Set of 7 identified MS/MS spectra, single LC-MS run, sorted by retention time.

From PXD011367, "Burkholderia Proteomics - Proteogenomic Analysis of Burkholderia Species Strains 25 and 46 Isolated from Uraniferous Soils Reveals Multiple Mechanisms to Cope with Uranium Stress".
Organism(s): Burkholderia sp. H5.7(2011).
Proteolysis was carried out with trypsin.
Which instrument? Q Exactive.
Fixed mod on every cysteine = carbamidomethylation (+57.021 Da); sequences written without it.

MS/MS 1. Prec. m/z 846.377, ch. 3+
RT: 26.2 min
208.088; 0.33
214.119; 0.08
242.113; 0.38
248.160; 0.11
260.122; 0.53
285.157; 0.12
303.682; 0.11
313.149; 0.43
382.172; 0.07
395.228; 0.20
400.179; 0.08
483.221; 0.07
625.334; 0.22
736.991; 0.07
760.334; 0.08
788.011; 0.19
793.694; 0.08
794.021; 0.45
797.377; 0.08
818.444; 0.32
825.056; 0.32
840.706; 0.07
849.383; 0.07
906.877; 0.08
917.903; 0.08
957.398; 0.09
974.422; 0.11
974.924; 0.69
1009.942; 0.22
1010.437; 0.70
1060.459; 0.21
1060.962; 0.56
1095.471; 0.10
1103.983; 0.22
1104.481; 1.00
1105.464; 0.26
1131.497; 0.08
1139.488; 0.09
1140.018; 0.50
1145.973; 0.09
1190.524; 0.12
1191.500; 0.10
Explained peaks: 248.160 y2; 395.228 y3; 625.334 y5; 797.377 y7; 974.422 y17^2; 1009.942 y18^2; 1060.459 y19^2; 1103.983 y20^2; 1139.488 y21^2; 260.122 b3; 1095.471 y20-17^2; 242.113 b3-18; 313.149 b4-18; 400.179 b5-18; 840.706 precursor-17^3
Suggested sequence: SATASTAGGHTSERCEHGDMVFTK, probability 90%
Cleavages seen: 9 of 23
Order not shown by the fragments: S1-T3, G8-H17, G18-D19, M20-V21, T23-K24

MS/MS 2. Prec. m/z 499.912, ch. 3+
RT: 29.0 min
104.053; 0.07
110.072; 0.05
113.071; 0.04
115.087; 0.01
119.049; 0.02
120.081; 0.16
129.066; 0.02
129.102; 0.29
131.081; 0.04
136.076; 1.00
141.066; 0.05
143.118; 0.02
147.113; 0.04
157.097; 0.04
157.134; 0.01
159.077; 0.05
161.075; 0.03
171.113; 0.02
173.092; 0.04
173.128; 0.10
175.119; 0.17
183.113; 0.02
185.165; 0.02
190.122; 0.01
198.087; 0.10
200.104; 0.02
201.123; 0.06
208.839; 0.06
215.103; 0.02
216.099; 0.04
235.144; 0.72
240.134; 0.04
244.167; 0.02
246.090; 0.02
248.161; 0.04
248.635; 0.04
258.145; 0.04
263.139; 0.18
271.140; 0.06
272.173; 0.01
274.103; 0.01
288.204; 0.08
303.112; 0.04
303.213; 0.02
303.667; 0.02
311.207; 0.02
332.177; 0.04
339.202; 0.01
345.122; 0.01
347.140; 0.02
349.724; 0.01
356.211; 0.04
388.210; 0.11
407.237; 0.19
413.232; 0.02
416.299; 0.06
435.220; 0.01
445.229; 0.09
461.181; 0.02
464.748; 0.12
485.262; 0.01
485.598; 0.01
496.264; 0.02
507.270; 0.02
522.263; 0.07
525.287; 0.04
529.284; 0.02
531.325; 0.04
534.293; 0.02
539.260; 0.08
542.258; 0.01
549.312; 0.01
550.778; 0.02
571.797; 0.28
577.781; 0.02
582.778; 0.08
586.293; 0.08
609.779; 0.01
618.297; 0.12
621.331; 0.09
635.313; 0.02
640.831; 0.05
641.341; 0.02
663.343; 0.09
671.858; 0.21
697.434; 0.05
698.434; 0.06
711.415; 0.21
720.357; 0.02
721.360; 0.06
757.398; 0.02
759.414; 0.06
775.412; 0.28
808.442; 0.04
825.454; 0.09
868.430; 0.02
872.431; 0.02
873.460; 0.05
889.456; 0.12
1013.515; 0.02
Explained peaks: 175.119 y1; 303.213 y2; 416.299 y3; 531.325 y4; 775.412 y6; 388.210 y6^2; 889.456 y7; 445.229 y7^2; 539.260 y9^2; 582.778 y10^2; 618.297 y11^2; 263.139 b2; 711.415 y6-64; 757.398 y6-18; 356.211 y6-64^2; 825.454 y7-64; 872.431 y7-17; 413.232 y7-64^2; 1013.515 y9-64; 550.778 y10-64^2; 609.779 y11-17^2; 235.144 a2; 131.081 int. AS-28; 141.066 int. AS-18; 143.118 int. VA-28; 159.077 int. AS; 171.113 int. VA; 198.087 int. ASG-18; 216.099 int. ASG; 240.134 int. VAS-18; 246.090 int. MN; 258.145 int. VAS; 303.112 int. GMN; 347.140 int. ASGM; 104.053 imm M; 136.076 imm Y
Suggested sequence: YVASGMNPM(+15.99)DLKR, probability 99%
Cleavages seen: 9 of 12
Order not shown by the fragments: Y1-V2, G5-M6, P8-M9

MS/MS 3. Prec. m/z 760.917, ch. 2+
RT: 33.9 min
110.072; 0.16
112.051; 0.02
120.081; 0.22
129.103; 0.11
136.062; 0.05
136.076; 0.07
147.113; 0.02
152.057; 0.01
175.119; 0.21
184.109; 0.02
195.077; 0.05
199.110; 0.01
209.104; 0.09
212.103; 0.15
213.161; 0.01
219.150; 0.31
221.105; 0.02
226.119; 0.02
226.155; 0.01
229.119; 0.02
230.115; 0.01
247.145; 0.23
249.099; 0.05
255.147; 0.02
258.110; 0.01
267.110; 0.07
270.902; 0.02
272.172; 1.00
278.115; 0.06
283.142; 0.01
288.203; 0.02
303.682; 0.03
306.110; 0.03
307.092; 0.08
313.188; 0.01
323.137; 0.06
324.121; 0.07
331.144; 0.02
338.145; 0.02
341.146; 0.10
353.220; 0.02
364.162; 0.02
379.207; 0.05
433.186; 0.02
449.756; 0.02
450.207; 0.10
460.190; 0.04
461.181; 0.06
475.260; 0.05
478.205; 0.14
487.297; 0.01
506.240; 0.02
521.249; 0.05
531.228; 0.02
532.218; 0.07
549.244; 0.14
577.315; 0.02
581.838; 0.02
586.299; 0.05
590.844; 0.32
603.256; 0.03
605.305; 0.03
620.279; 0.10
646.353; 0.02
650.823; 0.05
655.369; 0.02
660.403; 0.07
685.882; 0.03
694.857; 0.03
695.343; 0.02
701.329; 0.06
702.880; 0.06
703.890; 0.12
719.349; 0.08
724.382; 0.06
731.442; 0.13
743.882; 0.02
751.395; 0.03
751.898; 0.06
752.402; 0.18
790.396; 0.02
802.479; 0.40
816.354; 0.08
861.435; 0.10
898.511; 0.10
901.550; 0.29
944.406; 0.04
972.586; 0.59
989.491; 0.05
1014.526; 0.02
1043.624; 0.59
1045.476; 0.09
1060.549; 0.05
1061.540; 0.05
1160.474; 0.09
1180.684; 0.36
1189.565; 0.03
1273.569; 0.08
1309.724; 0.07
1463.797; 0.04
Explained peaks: 175.119 y1; 288.203 y2; 660.403 y6; 731.442 y7; 802.479 y8; 901.550 y9; 972.586 y10; 1043.624 y11; 1180.684 y12; 590.844 y12^2; 1309.724 y13; 655.369 y13^2; 703.890 y14^2; 212.103 b2; 341.146 b3; 478.205 b4; 549.244 b5; 620.279 b6; 719.349 b7; 581.838 y12-18^2; 195.077 b2-17; 323.137 b3-18; 324.121 b3-17; 460.190 b4-18; 461.181 b4-17; 531.228 b5-18; 532.218 b5-17; 603.256 b6-17; 184.109 a2; 450.207 a4; 521.249 a5; 752.402 precursor-17^2; 209.104 int. HA; 249.099 int. EH-18; 267.110 int. EH; 313.188 int. AAVA; 338.145 int. EHA; 364.162 int. PEH; 379.207 int. HAAV; 506.240 int. PEHAA; 605.305 int. PEHAAV; 110.072 imm H
Suggested sequence: NPEHAAVAATTGILR, probability 99%
Cleavages seen: 11 of 14
Order not shown by the fragments: T10-I13
Probable co-eluting peptide: FVLDTQDDQADPR (2+, m/z 760.35): 247.145 b2; 272.172 y2; 586.299 y5; 816.354 y7; 944.406 y8; 1273.569 y11

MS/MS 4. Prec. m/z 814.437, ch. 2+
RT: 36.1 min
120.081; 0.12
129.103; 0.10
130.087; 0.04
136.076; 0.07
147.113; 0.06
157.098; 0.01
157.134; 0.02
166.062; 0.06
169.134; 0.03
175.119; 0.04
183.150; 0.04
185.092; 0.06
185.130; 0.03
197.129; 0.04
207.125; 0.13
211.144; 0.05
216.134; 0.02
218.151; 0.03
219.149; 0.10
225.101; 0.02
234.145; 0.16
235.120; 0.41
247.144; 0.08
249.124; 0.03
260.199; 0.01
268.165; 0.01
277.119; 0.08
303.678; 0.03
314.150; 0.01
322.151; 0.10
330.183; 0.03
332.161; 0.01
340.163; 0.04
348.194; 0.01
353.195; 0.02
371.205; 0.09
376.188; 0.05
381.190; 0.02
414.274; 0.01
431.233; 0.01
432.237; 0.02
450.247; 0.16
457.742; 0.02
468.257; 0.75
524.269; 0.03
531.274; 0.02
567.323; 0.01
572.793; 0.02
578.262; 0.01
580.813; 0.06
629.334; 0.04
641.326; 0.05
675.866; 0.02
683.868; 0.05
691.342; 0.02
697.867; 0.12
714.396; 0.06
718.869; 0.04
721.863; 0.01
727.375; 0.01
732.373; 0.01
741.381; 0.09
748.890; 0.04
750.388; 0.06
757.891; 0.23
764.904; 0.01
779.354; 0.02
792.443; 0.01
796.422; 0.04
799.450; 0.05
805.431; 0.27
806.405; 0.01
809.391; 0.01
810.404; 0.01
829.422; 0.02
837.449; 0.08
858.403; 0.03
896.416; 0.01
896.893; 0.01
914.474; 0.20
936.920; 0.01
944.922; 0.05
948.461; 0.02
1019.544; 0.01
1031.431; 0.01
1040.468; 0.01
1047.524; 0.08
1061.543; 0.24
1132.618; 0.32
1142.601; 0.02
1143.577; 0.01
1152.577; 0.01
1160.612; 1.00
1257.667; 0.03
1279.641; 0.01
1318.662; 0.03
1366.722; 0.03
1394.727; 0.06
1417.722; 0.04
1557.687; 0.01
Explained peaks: 147.113 y1; 234.145 y2; 371.205 y3; 468.257 y4; 567.323 y5; 714.396 y6; 829.422 y7; 1318.662 y11; 1417.722 y12; 757.891 y13^2; 211.144 b2; 799.450 b7; 914.474 b8; 457.742 b8^2; 1061.543 b9; 531.274 b9^2; 1160.612 b10; 580.813 b10^2; 1257.667 b11; 629.334 b11^2; 1394.727 b12; 697.867 b12^2; 741.381 b13^2; 129.103 y1-18; 130.087 y1-17; 216.134 y2-18; 353.195 y3-18; 450.247 y4-18; 748.890 y13-18^2; 1142.601 b10-18; 1143.577 b10-17; 732.373 b13-18^2; 183.150 a2; 1132.618 a10; 1366.722 a12; 805.431 precursor-18^2; 169.134 int. PV-28; 197.129 int. PV; 207.125 int. PH-28; 219.149 int. FV-28; 225.101 int. HS; 235.120 int. PH; 247.144 int. FV; 268.165 int. PVA; 322.151 int. PHS; 120.081 imm F
Suggested sequence: IPVAFRDDFVPHSK, probability 99%
Cleavages seen: 10 of 13
Order not shown by the fragments: A4-D7

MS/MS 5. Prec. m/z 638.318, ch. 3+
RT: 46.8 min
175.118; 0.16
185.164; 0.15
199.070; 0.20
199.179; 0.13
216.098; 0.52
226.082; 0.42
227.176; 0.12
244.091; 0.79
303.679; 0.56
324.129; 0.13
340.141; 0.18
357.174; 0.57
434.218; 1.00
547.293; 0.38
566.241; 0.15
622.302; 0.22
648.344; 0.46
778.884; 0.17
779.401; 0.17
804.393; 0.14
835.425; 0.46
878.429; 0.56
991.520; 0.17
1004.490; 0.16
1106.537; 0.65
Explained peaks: 175.118 y1; 434.218 y4; 547.293 y5; 648.344 y6; 878.429 y8; 991.520 y9; 1106.537 y10; 622.302 y11^2; 778.884 y14^2; 835.425 y15^2; 244.091 b2; 357.174 b3; 804.393 b15^2; 226.082 b2-18; 216.098 a2; 324.129 int. AHD
Suggested sequence: NELLEAHDITETIGAMR, probability 99%
Cleavages seen: 11 of 16
Order not shown by the fragments: N1-E2, L4-A6, T10-E11, G14-A15

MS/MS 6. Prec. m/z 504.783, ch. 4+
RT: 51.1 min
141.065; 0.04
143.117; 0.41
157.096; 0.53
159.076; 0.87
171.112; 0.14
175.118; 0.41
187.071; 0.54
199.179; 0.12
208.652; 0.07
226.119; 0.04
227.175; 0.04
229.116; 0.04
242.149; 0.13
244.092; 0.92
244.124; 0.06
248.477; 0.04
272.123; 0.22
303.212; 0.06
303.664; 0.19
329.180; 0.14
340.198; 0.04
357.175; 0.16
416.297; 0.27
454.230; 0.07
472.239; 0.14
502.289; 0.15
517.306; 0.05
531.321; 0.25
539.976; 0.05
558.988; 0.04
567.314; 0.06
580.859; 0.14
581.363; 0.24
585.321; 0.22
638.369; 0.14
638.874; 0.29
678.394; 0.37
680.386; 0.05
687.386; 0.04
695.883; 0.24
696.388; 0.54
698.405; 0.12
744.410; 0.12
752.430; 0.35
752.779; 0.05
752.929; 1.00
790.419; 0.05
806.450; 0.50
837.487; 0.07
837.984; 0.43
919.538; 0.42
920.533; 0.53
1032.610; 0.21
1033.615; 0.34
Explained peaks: 175.118 y1; 303.212 y2; 416.297 y3; 208.652 y3^2; 531.321 y4; 678.394 y5; 806.450 y6; 919.538 y7; 1032.610 y8; 580.859 y9^2; 638.369 y10^2; 695.883 y11^2; 752.430 y12^2; 837.487 y14^2; 157.096 b2; 272.123 b3; 244.124 a3; 242.149 int. AGL; 244.092 int. DAG; 357.175 int. DAGL; 472.239 int. LDDK
Suggested sequence: GVDAGLLDDKLLQFDLKR, probability 99%
Cleavages seen: 15 of 17
Order not shown by the fragments: G1-V2, G5-L6

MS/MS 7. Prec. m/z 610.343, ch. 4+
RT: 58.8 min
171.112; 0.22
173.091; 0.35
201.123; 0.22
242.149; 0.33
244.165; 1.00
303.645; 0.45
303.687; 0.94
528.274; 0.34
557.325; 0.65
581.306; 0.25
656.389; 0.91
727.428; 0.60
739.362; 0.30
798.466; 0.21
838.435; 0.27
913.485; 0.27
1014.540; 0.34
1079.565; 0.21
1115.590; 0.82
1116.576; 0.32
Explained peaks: 244.165 y2; 557.325 y5; 656.389 y6; 727.428 y7; 798.466 y8; 913.485 y9; 1014.540 y10; 1115.590 y11; 173.091 b2; 528.274 b5; 581.306 b6-18; 739.362 b8-18; 838.435 b9-18; 1079.565 b12-18; 171.112 int. VA; 242.149 int. LQ
Suggested sequence: TALQNAASVAGLLLTTDAAVAELPK, probability 90%
Cleavages seen: 10 of 24
Order not shown by the fragments: T1-A2, L3-N5, A6-L14, A21-L23, P24-K25